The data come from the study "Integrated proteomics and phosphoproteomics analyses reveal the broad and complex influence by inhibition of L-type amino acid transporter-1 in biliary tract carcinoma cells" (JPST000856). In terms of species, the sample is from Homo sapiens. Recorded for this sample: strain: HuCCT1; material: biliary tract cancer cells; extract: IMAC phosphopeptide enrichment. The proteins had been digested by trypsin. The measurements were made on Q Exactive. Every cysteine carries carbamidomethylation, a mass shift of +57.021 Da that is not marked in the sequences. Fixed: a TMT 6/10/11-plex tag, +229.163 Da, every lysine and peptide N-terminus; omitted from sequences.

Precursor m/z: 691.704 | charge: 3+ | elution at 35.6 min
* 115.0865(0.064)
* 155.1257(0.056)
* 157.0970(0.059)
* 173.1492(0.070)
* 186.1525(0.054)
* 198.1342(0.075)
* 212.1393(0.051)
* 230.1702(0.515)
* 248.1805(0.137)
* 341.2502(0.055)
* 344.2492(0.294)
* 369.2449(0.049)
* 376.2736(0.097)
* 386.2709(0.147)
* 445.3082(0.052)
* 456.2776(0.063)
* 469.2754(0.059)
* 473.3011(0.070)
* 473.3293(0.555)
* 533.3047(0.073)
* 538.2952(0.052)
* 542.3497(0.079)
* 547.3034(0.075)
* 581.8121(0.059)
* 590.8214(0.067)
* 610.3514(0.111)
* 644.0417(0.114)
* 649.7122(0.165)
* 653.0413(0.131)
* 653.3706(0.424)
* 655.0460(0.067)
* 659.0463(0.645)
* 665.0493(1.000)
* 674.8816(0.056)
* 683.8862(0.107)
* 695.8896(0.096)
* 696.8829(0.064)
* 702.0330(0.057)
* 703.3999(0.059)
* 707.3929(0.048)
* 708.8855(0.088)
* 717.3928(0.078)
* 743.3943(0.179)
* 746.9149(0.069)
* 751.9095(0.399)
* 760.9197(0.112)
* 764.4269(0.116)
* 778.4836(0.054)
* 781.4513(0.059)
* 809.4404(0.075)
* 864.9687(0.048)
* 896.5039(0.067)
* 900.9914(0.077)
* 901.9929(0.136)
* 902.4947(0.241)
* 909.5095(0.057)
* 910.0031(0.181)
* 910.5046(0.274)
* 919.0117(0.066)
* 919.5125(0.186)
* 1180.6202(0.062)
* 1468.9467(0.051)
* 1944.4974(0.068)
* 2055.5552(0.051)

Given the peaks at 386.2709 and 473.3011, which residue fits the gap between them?
A residue mass of 87.0320, that of serine (S), matches the observed gap of 87.0302.

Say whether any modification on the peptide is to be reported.
Reportable modification: yes; phosphorylation on S13.

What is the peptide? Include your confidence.
RSPGPGPSQSPRS(ph)PK
Confidence in the match: near certain
Also possible: none

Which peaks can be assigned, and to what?
376.2736 y1, 473.3293 y2, 386.2709 b1, 473.3011 b2, 781.4513 b6, 547.3034 b9++, 1180.6202 b10, 590.8214 b10++, 717.3928 b12++, 542.3497 y3-H3PO4, 674.8816 y11-H3PO4++, 703.3999 y12-H3PO4++, 456.2776 b2-NH3, 610.3514 b4-NH3, 707.3929 b5-NH3, 764.4269 b6-NH3, 538.2952 b9-H2O++, 581.8121 b10-H2O++, 708.8855 b12-NH3++, 751.9095 b13-H3PO4++, 445.3082 a2, 659.0463 p-H3PO4+++, 230.1702 tag ion

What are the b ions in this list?
b1, b2, b6, b9, b10 and b12.

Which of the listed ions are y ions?
y1 and y2.